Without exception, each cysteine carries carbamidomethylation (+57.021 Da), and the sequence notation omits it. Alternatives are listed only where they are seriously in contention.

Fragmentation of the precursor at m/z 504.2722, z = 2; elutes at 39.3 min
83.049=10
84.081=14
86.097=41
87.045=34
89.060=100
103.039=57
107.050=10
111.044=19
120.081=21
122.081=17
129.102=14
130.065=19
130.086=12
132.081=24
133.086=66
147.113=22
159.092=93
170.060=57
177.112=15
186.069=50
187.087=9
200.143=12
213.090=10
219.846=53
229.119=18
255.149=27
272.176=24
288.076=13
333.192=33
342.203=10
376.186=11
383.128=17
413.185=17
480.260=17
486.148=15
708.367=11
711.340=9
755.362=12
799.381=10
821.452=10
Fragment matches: y1 at 147.113; y2 at 333.192; y3 at 480.260; y5 at 708.367; y6 at 821.452; y1-18 at 129.102; y1-17 at 130.086; a2 at 272.176; internal LDI at 342.203; internal DIF at 376.186; immonium K-17 at 84.081; immonium L/I at 86.097; immonium F at 120.081; immonium W at 159.092
Matches:
1. WLDIFWK (prob. 99%)
Mods: none
Formula: C53H70N10O10
Calculated mass: 1006.5276 Da
Intensity explained: 32%
Bond coverage: 5 of 6
Protein match: Rhoptry protein (PF3D7_1229300, Q8I5C6)
Position in protein: 361-367
Protein's organism: Plasmodium falciparum

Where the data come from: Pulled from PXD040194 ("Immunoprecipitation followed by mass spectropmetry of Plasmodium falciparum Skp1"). The sample originates from Plasmodium falciparum 3D7. The study characterises Cullin-RING E3 ubiquitin ligases of the malaria parasite Plasmodium falciparum. Peptides were generated by digestion with trypsin. Spectra from Q Exactive HF, fragmentation method HCD.